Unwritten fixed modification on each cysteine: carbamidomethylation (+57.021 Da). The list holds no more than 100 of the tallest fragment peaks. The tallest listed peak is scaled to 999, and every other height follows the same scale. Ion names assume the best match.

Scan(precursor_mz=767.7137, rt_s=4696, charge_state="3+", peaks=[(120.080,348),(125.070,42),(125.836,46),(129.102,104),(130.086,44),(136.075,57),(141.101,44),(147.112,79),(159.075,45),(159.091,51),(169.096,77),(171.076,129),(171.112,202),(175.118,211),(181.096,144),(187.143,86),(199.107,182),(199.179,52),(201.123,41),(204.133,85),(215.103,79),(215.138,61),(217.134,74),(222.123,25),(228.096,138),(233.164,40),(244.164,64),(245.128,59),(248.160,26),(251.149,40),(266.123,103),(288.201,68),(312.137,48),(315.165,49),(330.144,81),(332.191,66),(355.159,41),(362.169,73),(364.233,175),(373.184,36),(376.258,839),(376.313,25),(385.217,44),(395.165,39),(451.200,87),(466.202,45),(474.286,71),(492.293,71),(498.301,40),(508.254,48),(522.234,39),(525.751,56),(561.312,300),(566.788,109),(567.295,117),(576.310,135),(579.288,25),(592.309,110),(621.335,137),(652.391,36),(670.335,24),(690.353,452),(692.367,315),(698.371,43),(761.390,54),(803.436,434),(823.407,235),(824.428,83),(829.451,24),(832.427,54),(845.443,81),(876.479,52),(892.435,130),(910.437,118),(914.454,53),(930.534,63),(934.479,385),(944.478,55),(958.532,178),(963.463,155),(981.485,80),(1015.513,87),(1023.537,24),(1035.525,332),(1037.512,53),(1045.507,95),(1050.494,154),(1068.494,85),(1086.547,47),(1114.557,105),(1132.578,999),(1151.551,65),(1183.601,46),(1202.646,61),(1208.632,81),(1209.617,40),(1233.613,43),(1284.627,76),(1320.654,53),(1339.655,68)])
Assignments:
y1: 175.118
y2: 288.201
y3: 474.286
y4: 561.312
y5: 690.353
y6: 803.436
y7: 934.479
y8: 1035.525
y9: 1132.578
y9++: 566.788
y10: 1233.613
y11: 1320.654
b3: 364.233
b4: 492.293
b5: 621.335
b6: 692.367
b7: 823.407
b8: 910.437
b9: 981.485
b10: 1068.494
y9-H2O: 1114.557
b8-H2O: 892.435
b9-H2O: 963.463
b10-H2O: 1050.494
b10-H2O++: 525.751
b11-H2O: 1151.551
a2: 199.179
internal SA: 159.075
internal TP-CO: 171.112
internal TP-H2O: 181.096
internal TP: 199.107
internal LH: 251.149
internal HQ: 266.123
internal PTM-H2O: 312.137
internal PTM: 330.144
internal HQE: 395.165
internal HQEA: 466.202
immonium W: 159.091
y9++ isotope: 567.295
Suggested sequence: ILHQEAMSASTPTMIESWLR [0.99]
Modifications: none; Formula: C100H161N27O31S2; Calculated mass: 2300.1293 Da; Precursor error: -4.4 ppm; Matched intensity: 57%; Bonds covered: 17 of 19; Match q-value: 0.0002; From protein: 1-phosphatidylinositol 4,5-bisphosphate phosphodiesterase gamma-2 (Plcg2, Q8CIH5); Residues: 128-147; Protein's organism: Mus musculus; Precursor neutral mass: 2300.119 Da

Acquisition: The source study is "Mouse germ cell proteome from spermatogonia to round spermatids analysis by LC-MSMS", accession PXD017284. Organism(s): Mus musculus. The sample: material: male germ cells; fraction: fraction 4. The enzyme used for digestion was trypsin. Instrument: Q Exactive HF (fragmentation by HCD).